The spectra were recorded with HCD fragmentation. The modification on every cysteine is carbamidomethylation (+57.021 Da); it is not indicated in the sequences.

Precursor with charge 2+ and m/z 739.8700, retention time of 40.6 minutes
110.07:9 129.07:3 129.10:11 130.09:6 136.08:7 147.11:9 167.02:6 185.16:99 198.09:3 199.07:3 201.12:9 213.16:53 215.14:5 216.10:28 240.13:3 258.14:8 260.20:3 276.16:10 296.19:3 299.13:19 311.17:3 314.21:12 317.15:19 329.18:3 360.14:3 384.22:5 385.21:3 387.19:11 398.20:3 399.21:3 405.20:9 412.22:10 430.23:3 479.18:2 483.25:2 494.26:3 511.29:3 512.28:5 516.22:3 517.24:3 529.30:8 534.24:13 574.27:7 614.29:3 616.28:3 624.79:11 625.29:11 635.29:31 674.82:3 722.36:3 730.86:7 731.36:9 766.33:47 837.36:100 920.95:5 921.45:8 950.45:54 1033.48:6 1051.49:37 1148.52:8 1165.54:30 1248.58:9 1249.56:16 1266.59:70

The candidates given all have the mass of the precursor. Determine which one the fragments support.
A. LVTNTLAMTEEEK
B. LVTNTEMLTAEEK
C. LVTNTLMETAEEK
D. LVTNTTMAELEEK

Choice A, LVTNTLAMTEEEK.

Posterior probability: 99%
Peak labels: {"837.36": "y7", "185.16": "a2", "1266.59": "y11", "950.45": "y8", "213.16": "b2", "766.33": "y6", "1051.49": "y9", "635.29": "y5", "1165.54": "y10", "216.10": "int(TN)", "299.13": "int(TNT-H2O)", "317.15": "int(TNT)", "1249.56": "y11-NH3", "534.24": "y4", "314.21": "b3", "624.79": "y11-H2O²⁺", "387.19": "y3-H2O", "625.29": "y11-NH3²⁺", "129.10": "y1-H2O", "276.16": "y2", "1248.58": "y11-H2O", "201.12": "int(VT)", "147.11": "y1", "405.20": "y3", "731.36": "prec-NH3²⁺", "258.14": "y2-H2O", "529.30": "b5", "1148.52": "y10-NH3", "730.86": "prec-H2O²⁺", "574.27": "y10-H2O²⁺", "130.09": "y1-NH3", "1033.48": "y9-H2O", "215.14": "int(TL)", "198.09": "int(TN-H2O)", "511.29": "b5-H2O", "360.14": "int(TEE)", "296.19": "b3-H2O", "517.24": "y9-H2O²⁺", "516.22": "y4-H2O", "674.82": "y12-NH3²⁺", "311.17": "int(NTL-H2O)", "430.23": "int(TNTL)", "329.18": "int(NTL)"}